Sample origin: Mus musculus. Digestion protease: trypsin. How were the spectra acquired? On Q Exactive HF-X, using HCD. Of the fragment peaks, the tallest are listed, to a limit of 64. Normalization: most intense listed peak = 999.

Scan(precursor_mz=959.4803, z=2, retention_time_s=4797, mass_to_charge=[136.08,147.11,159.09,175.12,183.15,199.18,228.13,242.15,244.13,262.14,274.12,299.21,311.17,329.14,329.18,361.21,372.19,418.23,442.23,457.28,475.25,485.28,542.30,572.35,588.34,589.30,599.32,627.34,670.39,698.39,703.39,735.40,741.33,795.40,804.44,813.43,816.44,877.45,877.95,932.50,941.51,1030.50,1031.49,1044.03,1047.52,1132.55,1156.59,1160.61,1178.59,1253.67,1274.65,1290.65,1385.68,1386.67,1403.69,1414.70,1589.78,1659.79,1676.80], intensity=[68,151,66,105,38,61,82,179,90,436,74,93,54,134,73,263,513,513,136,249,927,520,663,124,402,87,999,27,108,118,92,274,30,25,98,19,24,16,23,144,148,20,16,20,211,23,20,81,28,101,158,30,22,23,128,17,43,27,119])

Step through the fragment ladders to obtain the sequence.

With a charge of 2+, the precursor at m/z 959.4803 amounts to 1916.946 Da as a neutral molecule.

In the y series, reading runs from the C-terminus and begins at water plus a proton (19.018):
y1 175.12: +156.10 = R
y ion 572.35: +397.23 = an open gap
y ion 703.39: +131.04 = M
y ion 804.44: +101.05 = T
y ion 932.50: +128.06 = Q
y ion 1047.52: +115.02 = D
y ion 1160.61: +113.09 = L/I
y ion 1274.65: +114.04 = N
y ion 1403.69: +129.04 = E
y ion 1589.78: +186.09 = W
y ion 1676.80: +87.02 = S
Delta mass, final y ion to intact peptide (MH+): 241.15 = tentatively L/I + Q, order unknown

Starting from a proton (1.007), the b series reads from the N-terminus:
b2 242.15: +241.14 = tentatively L/I + Q, order unknown
b3 329.18: +87.03 = S

That gives (241.14 Da)SWENLDQTM(397.23 Da)R; these steps do not settle the rest. Mass does not tell L from I, so L stands for either.

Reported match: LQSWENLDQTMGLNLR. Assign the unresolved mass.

- LQ: calculated 241.143, observed 241.14
- GLNL: calculated 397.233, observed 397.23
The whole peptide comes to 1916.941 Da, against 1916.946 measured.

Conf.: 0.99
Explained peaks: 175.12 y1 | 572.35 y5 | 703.39 y6 | 804.44 y7 | 932.50 y8 | 1047.52 y9 | 1160.61 y10 | 1274.65 y11 | 1403.69 y12 | 1589.78 y13 | 1676.80 y14 | 242.15 b2 | 329.18 b3 | 1030.50 y9-NH3 | 1385.68 y12-H2O | 1386.67 y12-NH3 | 1659.79 y14-NH3 | 311.17 b3-H2O | 741.33 b6-NH3 | 159.09 W immonium